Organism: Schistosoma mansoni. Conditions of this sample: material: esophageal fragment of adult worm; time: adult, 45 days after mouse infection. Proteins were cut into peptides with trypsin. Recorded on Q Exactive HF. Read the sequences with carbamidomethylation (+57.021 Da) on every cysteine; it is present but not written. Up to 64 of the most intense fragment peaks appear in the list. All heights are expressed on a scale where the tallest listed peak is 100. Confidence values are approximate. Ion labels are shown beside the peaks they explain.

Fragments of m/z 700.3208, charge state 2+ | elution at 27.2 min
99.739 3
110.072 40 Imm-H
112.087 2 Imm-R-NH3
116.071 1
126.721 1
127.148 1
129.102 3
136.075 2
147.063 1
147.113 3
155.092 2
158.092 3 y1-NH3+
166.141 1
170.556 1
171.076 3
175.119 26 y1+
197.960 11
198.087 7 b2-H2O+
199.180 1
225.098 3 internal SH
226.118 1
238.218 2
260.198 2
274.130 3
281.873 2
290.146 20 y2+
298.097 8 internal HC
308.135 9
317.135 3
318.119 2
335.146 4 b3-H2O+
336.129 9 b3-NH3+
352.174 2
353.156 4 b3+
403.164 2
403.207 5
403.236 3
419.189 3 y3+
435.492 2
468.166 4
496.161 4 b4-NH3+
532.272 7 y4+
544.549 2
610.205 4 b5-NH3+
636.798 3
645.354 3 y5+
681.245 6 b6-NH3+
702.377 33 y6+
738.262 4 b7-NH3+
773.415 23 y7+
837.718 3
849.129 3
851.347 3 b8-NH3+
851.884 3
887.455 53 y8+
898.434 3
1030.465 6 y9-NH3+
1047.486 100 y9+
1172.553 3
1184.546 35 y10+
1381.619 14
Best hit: QSHCNAGLLEDR
Match confidence: 99%
Other contenders: none
PTMs: only the fixed ones
Molecular formula: C55H90N20O21S
Theoretical neutral mass: 1398.6310 Da
Error: -2.8 ppm
Protein's organism: Schistosoma mansoni